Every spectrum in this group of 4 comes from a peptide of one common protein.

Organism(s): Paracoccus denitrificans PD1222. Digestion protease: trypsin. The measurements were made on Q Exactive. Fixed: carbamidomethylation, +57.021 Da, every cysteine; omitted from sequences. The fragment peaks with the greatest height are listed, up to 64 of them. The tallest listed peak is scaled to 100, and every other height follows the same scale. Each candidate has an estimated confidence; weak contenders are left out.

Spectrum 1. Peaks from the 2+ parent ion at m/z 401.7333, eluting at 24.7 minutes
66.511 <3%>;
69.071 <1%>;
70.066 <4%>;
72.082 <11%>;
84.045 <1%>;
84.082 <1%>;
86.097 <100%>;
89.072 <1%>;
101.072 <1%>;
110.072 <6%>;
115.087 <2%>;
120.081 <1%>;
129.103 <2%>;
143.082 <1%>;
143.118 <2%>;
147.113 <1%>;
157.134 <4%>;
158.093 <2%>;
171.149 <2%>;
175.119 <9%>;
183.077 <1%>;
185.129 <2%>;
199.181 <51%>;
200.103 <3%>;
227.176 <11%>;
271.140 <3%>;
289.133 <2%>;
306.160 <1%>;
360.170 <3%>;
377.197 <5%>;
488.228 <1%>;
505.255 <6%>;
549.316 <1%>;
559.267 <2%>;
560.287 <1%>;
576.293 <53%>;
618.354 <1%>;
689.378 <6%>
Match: LIAQAMR
P(correct): 0.99
Alternative assignments: none close
Peak identities: imm L/I 86.097; y5 576.293; a2 199.181; b2 227.176; y1 175.119; y6 689.378; y4 505.255; y3 377.197; internal IA-CO 157.134; internal AQ 200.103; internal AQA 271.140; y3-NH3 360.170; y1-NH3 158.093; internal IA 185.129; y2-NH3 289.133; y5-NH3 559.267; imm Q 101.072; y4-NH3 488.228; imm Q-NH3 84.045; y2 306.160

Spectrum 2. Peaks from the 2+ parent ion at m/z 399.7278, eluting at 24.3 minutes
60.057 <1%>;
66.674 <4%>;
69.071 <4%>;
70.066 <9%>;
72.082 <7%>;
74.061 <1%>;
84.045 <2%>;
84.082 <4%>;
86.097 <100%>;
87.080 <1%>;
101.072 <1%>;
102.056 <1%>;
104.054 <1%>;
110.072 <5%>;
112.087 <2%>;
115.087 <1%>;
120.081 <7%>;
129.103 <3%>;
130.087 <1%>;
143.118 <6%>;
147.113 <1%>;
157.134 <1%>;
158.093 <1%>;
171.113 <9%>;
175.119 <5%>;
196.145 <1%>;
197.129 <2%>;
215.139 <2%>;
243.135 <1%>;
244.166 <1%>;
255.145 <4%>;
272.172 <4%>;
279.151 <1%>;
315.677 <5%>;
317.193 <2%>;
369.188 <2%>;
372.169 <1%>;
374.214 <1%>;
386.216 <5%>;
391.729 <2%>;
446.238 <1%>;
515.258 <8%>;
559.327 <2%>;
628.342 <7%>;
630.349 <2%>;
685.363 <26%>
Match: IGLENPR
P(correct): 0.99
Alternative assignments: none close
Peak identities: imm L/I 86.097; y6 685.363; b2 171.113; imm P 70.066; y4 515.258; y5 628.342; a2 143.118; y3 386.216; y1 175.119; y2-NH3 255.145; y2 272.172; imm R-NH3 112.087; internal LE-CO 215.139; y3-NH3 369.188; imm E-H2O 84.045; internal LE 243.135; y1-NH3 158.093; imm E 102.056

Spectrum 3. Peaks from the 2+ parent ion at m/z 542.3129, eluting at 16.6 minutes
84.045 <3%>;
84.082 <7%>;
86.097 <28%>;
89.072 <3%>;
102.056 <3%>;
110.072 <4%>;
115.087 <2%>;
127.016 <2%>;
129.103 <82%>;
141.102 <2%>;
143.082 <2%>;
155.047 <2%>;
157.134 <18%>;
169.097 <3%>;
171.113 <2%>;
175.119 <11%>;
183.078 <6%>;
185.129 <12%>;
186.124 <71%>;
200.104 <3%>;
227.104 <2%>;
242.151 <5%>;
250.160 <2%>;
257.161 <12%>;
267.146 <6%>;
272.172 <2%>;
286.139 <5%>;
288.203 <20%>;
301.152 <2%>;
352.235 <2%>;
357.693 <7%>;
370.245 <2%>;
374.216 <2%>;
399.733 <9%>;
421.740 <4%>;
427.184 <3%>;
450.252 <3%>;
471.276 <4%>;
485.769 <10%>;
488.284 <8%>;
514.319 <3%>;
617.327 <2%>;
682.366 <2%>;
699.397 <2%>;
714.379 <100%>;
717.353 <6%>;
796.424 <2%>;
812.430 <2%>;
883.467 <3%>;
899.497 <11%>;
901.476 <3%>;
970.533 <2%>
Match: LAGKPEAEIR
P(correct): 0.99
Alternative assignments: none close
Peak identities: y6 714.379; internal GK 186.124; imm L/I 86.097; y2 288.203; a2 157.134; internal AGK 257.161; b2 185.129; y8 899.497; y1 175.119; y9(2+) 485.769; y4 488.284; imm K-NH3 84.082; y6(2+) 357.693; b3 242.151; y7(2+) 421.740; y8(2+) 450.252; internal PEAE 427.184; imm E 102.056; imm E-H2O 84.045; b4 370.245; b8 796.424; b4-H2O 352.235; y9 970.533; internal PE 227.104; y5 617.327

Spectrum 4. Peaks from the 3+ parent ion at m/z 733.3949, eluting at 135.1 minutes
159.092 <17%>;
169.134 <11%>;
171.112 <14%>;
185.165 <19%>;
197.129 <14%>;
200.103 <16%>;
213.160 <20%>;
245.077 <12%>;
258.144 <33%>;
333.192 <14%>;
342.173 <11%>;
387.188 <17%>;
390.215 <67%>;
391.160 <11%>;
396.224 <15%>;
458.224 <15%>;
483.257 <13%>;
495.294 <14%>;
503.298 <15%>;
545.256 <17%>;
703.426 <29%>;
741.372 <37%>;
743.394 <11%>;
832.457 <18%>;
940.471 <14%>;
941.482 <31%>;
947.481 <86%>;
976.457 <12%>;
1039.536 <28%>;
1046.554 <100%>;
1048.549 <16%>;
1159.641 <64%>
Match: SGLEASPVAQVLVDESLLGWK
P(correct): 0.99
Alternative assignments: none close
Peak identities: y9 1046.554; y8 947.481; y3 390.215; y10 1159.641; b8 741.372; b3 258.144; b11 1039.536; internal VL 213.160; internal VL-CO 185.165; y7 832.457; b4 387.188; b6 545.256; imm W 159.092; internal AQ 200.103; internal PVAQ 396.224; b5 458.224; y4 503.298; y2 333.192; b10 940.471; internal GL 171.112; internal PVAQV 495.294; internal PV 197.129; internal DE 245.077; internal PV-CO 169.134

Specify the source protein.
Carbamoyl phosphate synthase large chain (carB, A1B380).

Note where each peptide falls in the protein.
IGLENPR (139-145), SGLEASPVAQVLVDESLLGWK (207-227), LIAQAMR (449-455), LAGKPEAEIR (515-524).

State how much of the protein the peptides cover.
45 of 1110 residues covered (4%).